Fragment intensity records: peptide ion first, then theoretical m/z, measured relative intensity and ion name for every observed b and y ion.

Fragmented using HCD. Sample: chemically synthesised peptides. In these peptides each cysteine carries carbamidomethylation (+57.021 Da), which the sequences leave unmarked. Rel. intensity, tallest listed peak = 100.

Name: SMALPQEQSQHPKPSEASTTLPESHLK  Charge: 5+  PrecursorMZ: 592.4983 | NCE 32
• (147.113,7) [y1]
• (219.080,52) [b2]
• (260.197,4) [y2]
• (290.117,61) [b3]
• (355.695,52) [y6^2]
• (397.256,4) [y3]
• (403.201,7) [b4]
• (412.237,3) [y7^2]
• (484.288,11) [y4]
• (500.254,1) [b5]
• (513.285,1) [y9^2]
• (549.603,1) [b15^3]
• (556.801,1) [y10^2]
• (592.320,29) [y11^2]
• (592.618,3) [b16^3]
• (613.330,8) [y5]
• (616.297,1) [b17^3]
• (700.357,1) [y13^2]
• (710.383,100) [y6]
• (731.859,1) [b13^2]
• (748.883,2) [y14^2]
• (750.367,1) [b21^3]
• (757.355,4) [b7]
• (780.385,2) [b14^2]
• (820.410,1) [y22^3]
• (823.467,8) [y7]
• (823.901,1) [b15^2]
• (852.761,5) [y23^3]
• (861.457,2) [y16^2]
• (900.429,2) [b25^3]
• (923.941,4) [b17^2]
• (924.515,7) [y8]
• (1025.563,1) [y9]
• (1037.532,1) [y19^2]
• (1112.595,1) [y10]
• (1166.082,1) [y21^2]
• (1183.632,1) [y11]
• (1496.759,1) [y14]

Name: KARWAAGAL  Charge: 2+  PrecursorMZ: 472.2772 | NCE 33
• (132.102,100) [y1]
• (200.139,2) [b2]
• (203.139,38) [y2]
• (260.160,5) [y3]
• (271.664,1) [b4^2]
• (307.182,8) [b5^2]
• (331.198,2) [y4]
• (342.701,21) [b6^2]
• (356.240,10) [b3]
• (371.211,47) [b7^2]
• (402.235,1) [y5]
• (406.730,73) [b8^2]
• (542.320,5) [b4]
• (588.314,1) [y6]
• (613.357,26) [b5]
• (684.394,43) [b6]
• (741.415,80) [b7]
• (744.415,11) [y7]
• (812.453,69) [b8]
• (815.452,33) [y8]

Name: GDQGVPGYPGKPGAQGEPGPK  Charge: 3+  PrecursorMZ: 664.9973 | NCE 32
• (147.113,5) [y1]
• (173.056,3) [b2]
• (244.166,3) [y2]
• (301.114,8) [b3]
• (358.136,11) [b4]
• (398.240,22) [y4]
• (457.204,11) [b5]
• (469.241,6) [y10^2]
• (533.288,5) [y11^2]
• (610.325,37) [y13^2]
• (691.857,8) [y14^2]
• (720.367,8) [y15^2]
• (768.894,100) [y16^2]
• (846.939,6) [y18^2]
• (937.474,47) [y10]
• (1122.590,5) [y12]
• (1219.643,12) [y13]

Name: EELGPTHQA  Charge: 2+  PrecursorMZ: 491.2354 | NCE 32
• (218.114,7) [y2]
• (259.092,49) [b2]
• (277.140,35) [y5^2]
• (305.651,12) [y6^2]
• (355.172,38) [y3]
• (362.193,8) [y7^2]
• (372.177,2) [b3]
• (429.198,1) [b4]
• (456.220,12) [y4]
• (553.273,52) [y5]
• (610.294,100) [y6]
• (723.378,38) [y7]
• (764.357,1) [b7]
• (852.421,2) [y8]

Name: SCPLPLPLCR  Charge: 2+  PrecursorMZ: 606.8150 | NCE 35
• (175.119,8) [y1]
• (248.070,41) [b2]
• (329.689,1) [y5^2]
• (335.150,1) [y2]
• (345.123,10) [b3]
• (378.215,18) [y6^2]
• (434.757,3) [y7^2]
• (448.234,1) [y3]
• (458.207,4) [b4]
• (483.284,3) [y8^2]
• (545.286,32) [y4]
• (563.299,1) [y9^2]
• (658.370,5) [y5]
• (668.344,1) [b6]
• (755.423,100) [y6]
• (868.507,5) [y7]
• (965.560,54) [y8]

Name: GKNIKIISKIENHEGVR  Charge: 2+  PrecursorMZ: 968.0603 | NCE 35
• (175.119,45) [y1]
• (186.124,61) [b2]
• (300.167,46) [b3]
• (331.209,26) [y3]
• (413.251,50) [b4]
• (460.251,7) [y4]
• (541.346,18) [b5]
• (597.310,8) [y5]
• (641.349,5) [y11^2]
• (654.430,31) [b6]
• (711.353,23) [y6]
• (738.438,14) [b13^2]
• (761.939,20) [y13^2]
• (767.514,16) [b7]
• (818.481,10) [y14^2]
• (840.396,23) [y7]
• (875.502,8) [y15^2]
• (881.005,6) [b16^2]
• (953.480,31) [y8]
• (1081.575,31) [y9]
• (1168.607,100) [y10]
• (1281.691,98) [y11]
• (1394.775,81) [y12]
• (1522.870,41) [y13]

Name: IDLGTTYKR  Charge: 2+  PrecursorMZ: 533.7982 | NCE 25
• (175.119,5) [y1]
• (229.118,23) [b2]
• (284.166,1) [y4^2]
• (303.214,2) [y2]
• (334.690,1) [y5^2]
• (342.202,5) [b3]
• (363.201,6) [y6^2]
• (399.224,2) [b4]
• (419.743,100) [y7^2]
• (466.277,3) [y3]
• (477.256,33) [y8^2]
• (500.271,1) [b5]
• (567.325,8) [y4]
• (601.319,1) [b6]
• (668.373,8) [y5]
• (725.394,29) [y6]
• (764.383,1) [b7]
• (838.478,17) [y7]
• (892.477,1) [b8]
• (953.505,11) [y8]

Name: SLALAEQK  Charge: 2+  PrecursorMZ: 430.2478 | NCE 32
• (147.113,8) [y1]
• (201.123,98) [b2]
• (272.160,30) [b3]
• (275.171,40) [y2]
• (294.671,2) [y5^2]
• (330.190,1) [y6^2]
• (386.732,1) [y7^2]
• (404.214,15) [y3]
• (456.282,1) [b5]
• (475.251,56) [y4]
• (588.335,36) [y5]
• (659.372,100) [y6]
• (772.456,1) [y7]

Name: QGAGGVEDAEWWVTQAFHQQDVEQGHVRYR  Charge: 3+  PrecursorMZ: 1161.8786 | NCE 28
• (175.119,21) [y1]
• (186.087,33) [b2]
• (257.124,38) [b3]
• (314.146,8) [b4]
• (338.182,5) [y2]
• (371.167,7) [b5]
• (394.220,7) [y6^2]
• (458.249,18) [y7^2]
• (470.236,7) [b6]
• (522.770,6) [y8^2]
• (572.305,47) [y9^2]
• (599.278,5) [b7]
• (629.818,14) [y10^2]
• (693.847,17) [y11^2]
• (714.305,7) [b8]
• (757.877,31) [y12^2]
• (787.432,6) [y6]
• (826.406,39) [y13^2]
• (899.940,32) [y14^2]
• (915.491,15) [y7]
• (935.459,38) [y15^2]
• (999.488,26) [y16^2]
• (1050.012,93) [y17^2]
• (1099.546,79) [y18^2]
• (1113.504,5) [b20^2]
• (1143.602,32) [y9]
• (1192.586,100) [y19^2]
• (1285.625,84) [y20^2]
• (1350.147,40) [y21^2]
• (1385.665,70) [y22^2]
• (1386.687,71) [y11]
• (1443.179,55) [y23^2]
• (1507.700,72) [y24^2]
• (1557.234,13) [y25^2]
• (1585.745,11) [y26^2]
• (1614.256,38) [y27^2]
• (1649.774,8) [y28^2]
• (1678.285,8) [y29^2]

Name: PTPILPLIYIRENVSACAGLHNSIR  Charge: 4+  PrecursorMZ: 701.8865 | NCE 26
• (175.119,13) [y1]
• (199.108,31) [b2]
• (288.203,3) [y2]
• (313.672,3) [y5^2]
• (375.235,8) [y3]
• (489.278,4) [y4]
• (522.329,4) [b5]
• (626.337,5) [y5]
• (653.999,6) [y17^3]
• (729.388,3) [y19^3]
• (761.739,100) [y20^3]
• (796.442,4) [y7]
• (799.434,43) [y21^3]
• (837.128,7) [y22^3]
• (867.480,3) [y8]
• (869.479,62) [y23^3]
• (898.963,3) [y16^2]
• (903.162,5) [y24^3]
• (980.495,4) [y17^2]
• (1037.036,6) [y18^2]
• (1093.579,7) [y19^2]
• (1142.105,35) [y20^2]
• (1198.647,8) [y21^2]

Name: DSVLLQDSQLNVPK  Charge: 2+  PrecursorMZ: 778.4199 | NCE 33
• (147.113,13) [y1]
• (203.066,13) [b2]
• (244.166,100) [y2]
• (302.135,80) [b3]
• (343.234,13) [y3]
• (415.219,42) [b4]
• (457.277,14) [y4]
• (528.303,9) [b5]
• (570.361,10) [y5]
• (656.361,1) [b6]
• (698.420,4) [y6]
• (771.388,3) [b7]
• (785.452,14) [y7]
• (900.479,31) [y8]
• (1028.537,38) [y9]
• (1099.563,2) [b10]
• (1141.621,29) [y10]
• (1254.705,9) [y11]
• (1312.674,1) [b12]

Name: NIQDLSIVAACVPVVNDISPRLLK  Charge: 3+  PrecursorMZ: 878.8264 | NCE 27
• (147.113,4) [y1]
• (228.134,57) [b2]
• (356.193,27) [b3]
• (471.220,46) [b4]
• (528.314,5) [y9^2]
• (577.848,3) [y10^2]
• (584.304,25) [b5]
• (626.435,13) [y5]
• (671.336,12) [b6]
• (675.909,52) [y12^2]
• (713.467,14) [y6]
• (725.443,10) [y13^2]
• (784.420,4) [b7]
• (805.458,17) [y14^2]
• (826.551,9) [y7]
• (840.977,42) [y15^2]
• (876.495,87) [y16^2]
• (883.488,8) [b8]
• (926.030,100) [y17^2]
• (954.525,6) [b9]
• (982.572,51) [y18^2]
• (1025.563,4) [b10]
• (1026.088,78) [y19^2]
• (1055.621,14) [y9]
• (1082.630,25) [y20^2]
• (1140.143,37) [y21^2]
• (1154.689,9) [y10]
• (1204.172,44) [y22^2]
• (1350.810,82) [y12]
• (1449.879,7) [y13]
• (1609.909,7) [y14]